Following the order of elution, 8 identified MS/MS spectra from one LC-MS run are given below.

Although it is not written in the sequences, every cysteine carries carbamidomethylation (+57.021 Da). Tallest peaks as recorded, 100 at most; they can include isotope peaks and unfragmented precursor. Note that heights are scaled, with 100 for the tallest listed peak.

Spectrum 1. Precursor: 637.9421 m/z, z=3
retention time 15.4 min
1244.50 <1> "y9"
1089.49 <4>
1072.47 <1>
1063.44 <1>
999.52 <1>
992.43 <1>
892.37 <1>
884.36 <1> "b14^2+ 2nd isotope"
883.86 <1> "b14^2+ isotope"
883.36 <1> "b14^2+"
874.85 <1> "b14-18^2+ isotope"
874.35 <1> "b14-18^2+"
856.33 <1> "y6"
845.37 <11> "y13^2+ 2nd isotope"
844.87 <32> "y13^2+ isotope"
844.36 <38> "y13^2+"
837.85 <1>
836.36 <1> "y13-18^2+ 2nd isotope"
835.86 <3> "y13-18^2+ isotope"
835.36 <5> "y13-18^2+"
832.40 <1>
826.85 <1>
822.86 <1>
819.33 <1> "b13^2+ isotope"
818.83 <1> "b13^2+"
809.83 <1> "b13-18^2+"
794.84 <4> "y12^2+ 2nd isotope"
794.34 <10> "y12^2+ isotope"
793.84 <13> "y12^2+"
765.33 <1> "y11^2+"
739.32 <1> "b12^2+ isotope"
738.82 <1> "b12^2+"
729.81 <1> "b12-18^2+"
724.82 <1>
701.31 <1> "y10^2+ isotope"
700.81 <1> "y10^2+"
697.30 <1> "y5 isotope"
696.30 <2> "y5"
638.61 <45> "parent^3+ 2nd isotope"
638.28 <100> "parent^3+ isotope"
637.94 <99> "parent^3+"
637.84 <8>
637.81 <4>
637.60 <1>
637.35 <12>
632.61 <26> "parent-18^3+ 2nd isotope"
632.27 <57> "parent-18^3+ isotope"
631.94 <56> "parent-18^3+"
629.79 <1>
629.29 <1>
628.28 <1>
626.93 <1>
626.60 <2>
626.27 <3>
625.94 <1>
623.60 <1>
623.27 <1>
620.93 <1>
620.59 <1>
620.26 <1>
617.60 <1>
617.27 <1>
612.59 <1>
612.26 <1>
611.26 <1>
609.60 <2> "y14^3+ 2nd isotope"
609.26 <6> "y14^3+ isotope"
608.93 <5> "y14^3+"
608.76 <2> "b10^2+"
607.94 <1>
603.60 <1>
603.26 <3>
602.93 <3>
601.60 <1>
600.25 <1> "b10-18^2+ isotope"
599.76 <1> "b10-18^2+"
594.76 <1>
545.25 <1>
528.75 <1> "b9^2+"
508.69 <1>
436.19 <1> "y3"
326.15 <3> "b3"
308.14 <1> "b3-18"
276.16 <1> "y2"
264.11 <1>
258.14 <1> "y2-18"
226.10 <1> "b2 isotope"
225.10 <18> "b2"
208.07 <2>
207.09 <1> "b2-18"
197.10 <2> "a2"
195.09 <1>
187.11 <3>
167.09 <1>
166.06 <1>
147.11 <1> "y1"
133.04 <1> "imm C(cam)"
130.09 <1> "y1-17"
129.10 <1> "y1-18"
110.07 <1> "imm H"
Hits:
  SHTGERPYQCPYCEK [secure]

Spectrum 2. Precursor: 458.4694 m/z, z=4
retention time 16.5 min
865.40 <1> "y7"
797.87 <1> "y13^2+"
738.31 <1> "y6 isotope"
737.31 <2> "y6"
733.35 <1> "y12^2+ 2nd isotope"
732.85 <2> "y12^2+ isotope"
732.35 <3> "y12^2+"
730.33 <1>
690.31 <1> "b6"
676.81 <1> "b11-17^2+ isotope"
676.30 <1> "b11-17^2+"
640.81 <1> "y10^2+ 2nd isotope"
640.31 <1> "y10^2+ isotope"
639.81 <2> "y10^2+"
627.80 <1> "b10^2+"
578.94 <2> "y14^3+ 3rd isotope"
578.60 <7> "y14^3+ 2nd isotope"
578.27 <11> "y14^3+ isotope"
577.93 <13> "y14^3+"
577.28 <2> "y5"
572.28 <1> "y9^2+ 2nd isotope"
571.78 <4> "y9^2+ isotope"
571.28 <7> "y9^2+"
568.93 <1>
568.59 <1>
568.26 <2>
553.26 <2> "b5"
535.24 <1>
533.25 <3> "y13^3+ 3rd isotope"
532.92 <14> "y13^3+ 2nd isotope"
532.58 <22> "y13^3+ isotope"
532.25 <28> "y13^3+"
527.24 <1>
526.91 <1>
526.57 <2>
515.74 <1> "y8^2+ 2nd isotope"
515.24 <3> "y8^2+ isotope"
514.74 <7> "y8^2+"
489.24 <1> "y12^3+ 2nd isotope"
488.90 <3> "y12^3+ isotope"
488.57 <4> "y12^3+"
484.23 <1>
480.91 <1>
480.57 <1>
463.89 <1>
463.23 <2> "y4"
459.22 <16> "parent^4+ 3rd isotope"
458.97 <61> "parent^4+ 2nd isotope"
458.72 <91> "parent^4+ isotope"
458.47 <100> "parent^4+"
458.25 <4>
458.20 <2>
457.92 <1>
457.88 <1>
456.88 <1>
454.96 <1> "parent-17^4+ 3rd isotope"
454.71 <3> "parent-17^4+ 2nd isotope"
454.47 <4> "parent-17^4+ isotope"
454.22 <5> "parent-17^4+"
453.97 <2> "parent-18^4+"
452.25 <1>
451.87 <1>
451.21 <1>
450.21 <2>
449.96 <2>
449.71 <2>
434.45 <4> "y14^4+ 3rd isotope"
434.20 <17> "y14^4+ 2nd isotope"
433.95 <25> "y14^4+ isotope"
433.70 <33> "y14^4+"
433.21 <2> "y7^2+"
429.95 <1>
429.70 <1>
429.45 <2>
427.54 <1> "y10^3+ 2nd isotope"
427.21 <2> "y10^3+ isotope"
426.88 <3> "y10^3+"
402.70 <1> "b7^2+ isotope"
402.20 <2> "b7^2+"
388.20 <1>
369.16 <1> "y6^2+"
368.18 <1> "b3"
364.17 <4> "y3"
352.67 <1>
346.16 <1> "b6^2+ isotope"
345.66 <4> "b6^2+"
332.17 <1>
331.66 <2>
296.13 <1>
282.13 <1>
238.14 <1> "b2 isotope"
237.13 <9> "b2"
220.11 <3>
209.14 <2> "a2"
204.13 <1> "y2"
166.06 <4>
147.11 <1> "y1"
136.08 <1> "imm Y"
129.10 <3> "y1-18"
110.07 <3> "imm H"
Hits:
  VHMGQHLYKCNVCGK [secure]

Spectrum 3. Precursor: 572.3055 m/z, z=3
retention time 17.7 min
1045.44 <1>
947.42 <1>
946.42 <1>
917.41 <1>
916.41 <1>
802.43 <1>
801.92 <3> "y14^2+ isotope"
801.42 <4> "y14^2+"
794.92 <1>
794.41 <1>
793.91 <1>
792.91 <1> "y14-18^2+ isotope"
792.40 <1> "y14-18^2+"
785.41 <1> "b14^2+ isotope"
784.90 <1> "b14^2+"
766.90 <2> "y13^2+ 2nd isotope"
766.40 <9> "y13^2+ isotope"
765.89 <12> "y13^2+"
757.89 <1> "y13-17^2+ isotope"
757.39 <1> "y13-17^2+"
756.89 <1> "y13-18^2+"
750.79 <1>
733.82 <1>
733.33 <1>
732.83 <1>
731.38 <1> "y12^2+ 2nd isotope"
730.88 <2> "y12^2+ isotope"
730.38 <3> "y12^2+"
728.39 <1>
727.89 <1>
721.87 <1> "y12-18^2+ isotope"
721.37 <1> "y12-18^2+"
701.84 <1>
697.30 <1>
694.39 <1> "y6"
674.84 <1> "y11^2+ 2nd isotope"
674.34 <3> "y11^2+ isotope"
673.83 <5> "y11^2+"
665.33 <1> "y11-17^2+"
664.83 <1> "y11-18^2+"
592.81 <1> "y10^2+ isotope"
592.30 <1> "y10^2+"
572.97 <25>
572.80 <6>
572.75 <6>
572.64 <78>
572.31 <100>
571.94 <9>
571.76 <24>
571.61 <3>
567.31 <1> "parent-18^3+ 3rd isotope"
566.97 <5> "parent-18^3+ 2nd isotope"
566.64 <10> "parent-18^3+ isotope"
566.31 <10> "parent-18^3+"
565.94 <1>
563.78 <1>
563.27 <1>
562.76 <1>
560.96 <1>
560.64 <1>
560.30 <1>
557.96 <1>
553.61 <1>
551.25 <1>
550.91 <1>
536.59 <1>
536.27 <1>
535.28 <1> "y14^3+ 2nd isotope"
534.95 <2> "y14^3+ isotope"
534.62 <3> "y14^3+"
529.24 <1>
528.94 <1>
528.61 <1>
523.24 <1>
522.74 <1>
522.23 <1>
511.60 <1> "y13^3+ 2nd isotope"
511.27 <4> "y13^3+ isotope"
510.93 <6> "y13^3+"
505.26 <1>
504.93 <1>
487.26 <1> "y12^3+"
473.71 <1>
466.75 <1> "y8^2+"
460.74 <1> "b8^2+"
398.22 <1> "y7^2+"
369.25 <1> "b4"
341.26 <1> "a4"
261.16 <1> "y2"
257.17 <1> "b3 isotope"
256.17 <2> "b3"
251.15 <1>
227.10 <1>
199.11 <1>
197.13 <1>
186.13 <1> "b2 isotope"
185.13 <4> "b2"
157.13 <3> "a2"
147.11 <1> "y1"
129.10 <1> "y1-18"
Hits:
  LAALYNHHTGTFKNK [secure]

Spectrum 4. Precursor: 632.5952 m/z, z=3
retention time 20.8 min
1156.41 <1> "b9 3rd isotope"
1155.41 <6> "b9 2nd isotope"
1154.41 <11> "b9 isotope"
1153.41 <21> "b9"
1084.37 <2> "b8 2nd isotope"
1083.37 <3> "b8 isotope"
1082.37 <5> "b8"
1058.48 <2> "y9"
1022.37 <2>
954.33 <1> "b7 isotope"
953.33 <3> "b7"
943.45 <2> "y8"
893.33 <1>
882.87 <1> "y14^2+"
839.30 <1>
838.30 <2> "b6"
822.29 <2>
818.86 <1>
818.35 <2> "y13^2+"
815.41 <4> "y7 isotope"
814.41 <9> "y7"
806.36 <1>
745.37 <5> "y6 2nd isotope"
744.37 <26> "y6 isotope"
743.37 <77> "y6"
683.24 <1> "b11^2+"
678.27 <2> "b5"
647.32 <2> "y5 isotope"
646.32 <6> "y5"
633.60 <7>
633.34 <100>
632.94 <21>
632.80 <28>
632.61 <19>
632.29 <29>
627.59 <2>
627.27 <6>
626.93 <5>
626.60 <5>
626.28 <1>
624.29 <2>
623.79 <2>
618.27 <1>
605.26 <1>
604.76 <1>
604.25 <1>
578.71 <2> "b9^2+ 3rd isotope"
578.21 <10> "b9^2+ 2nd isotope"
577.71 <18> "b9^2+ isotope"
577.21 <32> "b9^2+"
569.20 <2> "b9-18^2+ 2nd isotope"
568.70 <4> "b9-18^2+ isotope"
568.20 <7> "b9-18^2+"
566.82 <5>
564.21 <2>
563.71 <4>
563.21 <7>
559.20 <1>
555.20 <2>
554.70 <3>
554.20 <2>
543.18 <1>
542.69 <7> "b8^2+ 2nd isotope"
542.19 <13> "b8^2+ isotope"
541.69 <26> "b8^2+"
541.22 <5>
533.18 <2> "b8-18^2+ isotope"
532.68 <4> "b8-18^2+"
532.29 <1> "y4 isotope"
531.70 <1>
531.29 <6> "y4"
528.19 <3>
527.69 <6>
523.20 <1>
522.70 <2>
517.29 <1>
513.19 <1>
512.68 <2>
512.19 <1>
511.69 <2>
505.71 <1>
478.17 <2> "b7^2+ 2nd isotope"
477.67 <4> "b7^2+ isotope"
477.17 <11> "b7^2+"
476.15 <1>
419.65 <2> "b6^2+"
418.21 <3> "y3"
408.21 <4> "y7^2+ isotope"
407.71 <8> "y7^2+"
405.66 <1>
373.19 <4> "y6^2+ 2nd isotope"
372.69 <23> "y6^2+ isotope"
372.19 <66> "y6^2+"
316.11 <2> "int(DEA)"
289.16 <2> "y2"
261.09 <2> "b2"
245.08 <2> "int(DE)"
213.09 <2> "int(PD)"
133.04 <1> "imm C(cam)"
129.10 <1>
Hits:
  MERCTCDEAPDLENR [secure]

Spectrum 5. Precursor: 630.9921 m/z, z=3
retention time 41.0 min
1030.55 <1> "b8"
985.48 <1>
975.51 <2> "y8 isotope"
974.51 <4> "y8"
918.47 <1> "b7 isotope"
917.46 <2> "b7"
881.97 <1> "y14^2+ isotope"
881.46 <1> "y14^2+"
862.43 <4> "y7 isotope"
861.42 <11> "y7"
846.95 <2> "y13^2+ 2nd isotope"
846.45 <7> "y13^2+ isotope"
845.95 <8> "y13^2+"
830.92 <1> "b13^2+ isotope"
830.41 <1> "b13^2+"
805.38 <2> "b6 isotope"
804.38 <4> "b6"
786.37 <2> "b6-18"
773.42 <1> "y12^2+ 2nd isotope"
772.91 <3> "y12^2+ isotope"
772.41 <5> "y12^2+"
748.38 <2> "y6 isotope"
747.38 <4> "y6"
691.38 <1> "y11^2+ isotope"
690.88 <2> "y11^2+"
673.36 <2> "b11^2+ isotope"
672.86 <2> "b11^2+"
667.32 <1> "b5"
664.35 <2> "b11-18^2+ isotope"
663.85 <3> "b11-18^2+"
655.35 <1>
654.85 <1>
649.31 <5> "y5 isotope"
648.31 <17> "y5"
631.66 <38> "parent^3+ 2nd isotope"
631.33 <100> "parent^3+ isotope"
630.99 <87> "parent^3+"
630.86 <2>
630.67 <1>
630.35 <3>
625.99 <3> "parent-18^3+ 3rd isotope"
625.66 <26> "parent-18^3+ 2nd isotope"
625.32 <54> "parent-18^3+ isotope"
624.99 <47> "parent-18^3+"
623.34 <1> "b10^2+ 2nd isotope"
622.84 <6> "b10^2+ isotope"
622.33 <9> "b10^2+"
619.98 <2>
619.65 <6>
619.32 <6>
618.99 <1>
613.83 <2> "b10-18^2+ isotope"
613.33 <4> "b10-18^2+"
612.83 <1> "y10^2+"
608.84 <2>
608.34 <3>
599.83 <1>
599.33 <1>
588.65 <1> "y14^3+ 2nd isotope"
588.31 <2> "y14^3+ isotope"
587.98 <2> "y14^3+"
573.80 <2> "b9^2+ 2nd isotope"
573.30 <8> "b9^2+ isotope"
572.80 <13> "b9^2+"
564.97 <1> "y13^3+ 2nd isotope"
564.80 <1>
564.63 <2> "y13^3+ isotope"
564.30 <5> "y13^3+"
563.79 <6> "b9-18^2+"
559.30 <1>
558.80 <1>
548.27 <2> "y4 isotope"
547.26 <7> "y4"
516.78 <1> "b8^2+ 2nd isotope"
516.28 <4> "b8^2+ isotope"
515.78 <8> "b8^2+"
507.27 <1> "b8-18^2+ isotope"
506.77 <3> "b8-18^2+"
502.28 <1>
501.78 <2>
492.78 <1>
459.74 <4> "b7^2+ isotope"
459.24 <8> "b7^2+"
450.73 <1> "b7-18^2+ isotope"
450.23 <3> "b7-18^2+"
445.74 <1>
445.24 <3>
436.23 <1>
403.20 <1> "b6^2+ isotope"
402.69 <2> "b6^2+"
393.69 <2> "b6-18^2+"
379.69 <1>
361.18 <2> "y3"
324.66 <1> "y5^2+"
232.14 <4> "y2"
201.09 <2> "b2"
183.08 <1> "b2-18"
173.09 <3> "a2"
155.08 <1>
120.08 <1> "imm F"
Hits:
  EAFYRHLLNVTWEGR [secure]

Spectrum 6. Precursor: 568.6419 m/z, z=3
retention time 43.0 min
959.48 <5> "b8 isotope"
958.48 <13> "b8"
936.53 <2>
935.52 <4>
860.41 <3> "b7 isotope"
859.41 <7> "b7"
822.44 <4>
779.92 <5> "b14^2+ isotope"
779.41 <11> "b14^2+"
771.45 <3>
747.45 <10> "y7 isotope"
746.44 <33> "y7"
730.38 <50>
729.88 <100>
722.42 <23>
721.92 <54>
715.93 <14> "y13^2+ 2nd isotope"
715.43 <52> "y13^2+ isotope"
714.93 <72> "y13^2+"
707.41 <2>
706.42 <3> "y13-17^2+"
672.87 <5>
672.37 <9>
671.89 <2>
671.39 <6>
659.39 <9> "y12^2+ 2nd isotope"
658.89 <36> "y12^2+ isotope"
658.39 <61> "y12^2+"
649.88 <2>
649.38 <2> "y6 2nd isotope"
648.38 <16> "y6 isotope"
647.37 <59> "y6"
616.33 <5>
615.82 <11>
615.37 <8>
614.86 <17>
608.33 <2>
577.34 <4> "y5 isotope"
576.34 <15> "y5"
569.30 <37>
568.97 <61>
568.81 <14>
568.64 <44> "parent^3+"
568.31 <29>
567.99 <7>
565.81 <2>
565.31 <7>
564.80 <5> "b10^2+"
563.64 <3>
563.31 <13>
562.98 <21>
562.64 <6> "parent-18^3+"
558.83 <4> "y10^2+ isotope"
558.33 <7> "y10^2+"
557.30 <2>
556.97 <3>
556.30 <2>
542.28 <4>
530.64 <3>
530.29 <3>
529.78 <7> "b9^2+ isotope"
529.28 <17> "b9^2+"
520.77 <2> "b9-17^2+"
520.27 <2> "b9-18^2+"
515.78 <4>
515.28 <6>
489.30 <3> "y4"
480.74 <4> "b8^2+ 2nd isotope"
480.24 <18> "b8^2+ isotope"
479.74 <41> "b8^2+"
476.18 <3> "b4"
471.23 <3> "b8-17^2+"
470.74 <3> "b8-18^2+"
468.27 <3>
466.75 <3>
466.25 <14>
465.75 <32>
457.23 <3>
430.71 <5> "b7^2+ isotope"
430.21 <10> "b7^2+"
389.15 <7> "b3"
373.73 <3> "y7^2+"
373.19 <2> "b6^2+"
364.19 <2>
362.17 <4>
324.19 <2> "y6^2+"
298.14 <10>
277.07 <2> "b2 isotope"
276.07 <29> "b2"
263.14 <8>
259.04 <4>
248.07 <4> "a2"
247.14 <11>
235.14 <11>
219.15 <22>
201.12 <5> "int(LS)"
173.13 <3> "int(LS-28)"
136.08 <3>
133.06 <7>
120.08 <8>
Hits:
  DCLSIRNVVASIQTK [secure]

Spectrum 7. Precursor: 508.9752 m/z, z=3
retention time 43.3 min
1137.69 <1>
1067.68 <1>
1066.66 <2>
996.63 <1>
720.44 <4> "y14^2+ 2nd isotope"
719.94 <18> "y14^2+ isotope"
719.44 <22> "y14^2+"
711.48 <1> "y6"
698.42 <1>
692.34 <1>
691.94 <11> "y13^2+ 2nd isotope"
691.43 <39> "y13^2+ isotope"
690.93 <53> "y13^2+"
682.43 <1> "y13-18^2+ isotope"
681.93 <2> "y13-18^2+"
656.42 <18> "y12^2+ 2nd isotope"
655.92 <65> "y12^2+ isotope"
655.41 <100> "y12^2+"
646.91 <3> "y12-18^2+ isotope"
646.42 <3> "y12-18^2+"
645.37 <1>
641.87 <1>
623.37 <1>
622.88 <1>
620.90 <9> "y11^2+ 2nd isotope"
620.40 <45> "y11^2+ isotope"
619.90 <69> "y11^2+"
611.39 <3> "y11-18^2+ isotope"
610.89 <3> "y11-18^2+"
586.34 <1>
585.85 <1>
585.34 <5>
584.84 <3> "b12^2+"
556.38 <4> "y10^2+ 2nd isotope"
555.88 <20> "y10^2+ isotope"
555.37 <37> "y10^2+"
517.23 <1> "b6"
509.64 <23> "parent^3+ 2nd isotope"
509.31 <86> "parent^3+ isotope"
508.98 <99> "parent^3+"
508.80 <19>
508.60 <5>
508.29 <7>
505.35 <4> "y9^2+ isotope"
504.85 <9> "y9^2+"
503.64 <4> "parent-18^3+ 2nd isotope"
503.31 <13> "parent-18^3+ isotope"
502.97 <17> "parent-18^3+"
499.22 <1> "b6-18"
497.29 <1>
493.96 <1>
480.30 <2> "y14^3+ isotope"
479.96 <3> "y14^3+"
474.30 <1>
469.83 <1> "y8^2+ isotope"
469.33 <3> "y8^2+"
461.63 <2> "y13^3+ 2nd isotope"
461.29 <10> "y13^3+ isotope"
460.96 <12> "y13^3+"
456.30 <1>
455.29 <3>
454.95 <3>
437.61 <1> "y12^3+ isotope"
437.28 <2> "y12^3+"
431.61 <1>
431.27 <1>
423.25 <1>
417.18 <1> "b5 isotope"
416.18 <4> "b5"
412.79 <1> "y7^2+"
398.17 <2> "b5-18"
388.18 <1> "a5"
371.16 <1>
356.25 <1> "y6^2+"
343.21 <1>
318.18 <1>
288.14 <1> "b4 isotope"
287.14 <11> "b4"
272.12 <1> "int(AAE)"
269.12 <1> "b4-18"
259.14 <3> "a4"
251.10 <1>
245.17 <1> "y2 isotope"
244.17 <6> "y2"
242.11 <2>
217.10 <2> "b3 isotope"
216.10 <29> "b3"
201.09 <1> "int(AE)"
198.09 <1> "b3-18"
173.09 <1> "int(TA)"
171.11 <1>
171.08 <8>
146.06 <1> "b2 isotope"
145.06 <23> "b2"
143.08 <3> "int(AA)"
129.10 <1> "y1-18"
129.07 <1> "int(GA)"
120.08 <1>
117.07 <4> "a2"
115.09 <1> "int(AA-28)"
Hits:
  SGAAETALLVRVLPK [secure]

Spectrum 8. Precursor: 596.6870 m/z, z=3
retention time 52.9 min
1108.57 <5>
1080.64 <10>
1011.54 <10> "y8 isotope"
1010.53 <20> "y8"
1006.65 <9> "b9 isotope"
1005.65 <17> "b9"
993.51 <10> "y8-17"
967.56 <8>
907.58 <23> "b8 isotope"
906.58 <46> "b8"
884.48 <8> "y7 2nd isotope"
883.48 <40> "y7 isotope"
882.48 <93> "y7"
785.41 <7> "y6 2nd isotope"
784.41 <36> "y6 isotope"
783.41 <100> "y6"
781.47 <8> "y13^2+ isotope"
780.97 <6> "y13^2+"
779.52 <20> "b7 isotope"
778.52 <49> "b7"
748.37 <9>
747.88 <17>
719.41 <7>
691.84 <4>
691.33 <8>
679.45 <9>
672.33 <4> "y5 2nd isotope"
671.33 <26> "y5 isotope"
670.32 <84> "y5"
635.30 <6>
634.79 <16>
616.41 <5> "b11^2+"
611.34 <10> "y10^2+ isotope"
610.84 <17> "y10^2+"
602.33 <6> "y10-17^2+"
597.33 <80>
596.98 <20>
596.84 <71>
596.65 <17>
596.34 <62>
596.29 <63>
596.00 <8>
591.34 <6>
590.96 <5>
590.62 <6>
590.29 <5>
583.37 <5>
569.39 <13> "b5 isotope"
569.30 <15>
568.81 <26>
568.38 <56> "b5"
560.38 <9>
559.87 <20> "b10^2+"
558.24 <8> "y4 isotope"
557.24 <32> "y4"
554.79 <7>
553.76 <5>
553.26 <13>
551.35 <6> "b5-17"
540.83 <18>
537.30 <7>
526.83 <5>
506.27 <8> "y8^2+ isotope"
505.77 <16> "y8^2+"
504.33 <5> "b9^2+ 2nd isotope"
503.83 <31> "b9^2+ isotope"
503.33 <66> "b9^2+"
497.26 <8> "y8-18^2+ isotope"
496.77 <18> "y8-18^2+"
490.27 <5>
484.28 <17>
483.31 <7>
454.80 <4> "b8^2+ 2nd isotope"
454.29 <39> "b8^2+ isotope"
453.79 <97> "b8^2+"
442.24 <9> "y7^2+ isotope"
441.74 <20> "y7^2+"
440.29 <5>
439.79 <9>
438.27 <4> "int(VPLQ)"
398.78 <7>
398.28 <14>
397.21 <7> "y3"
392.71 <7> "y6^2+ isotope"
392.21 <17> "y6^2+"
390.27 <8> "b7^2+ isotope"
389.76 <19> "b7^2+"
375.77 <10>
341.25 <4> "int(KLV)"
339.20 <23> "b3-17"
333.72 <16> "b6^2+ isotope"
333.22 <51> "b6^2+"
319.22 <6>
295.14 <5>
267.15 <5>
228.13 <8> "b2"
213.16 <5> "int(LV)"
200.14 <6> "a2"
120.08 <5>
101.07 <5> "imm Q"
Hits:
  NLKLVPLQVLICSYK [secure]

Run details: Recorded for this sample: run type: standard. Fragmentation mode: HCD. No biological sample was used; the peptides were synthesised.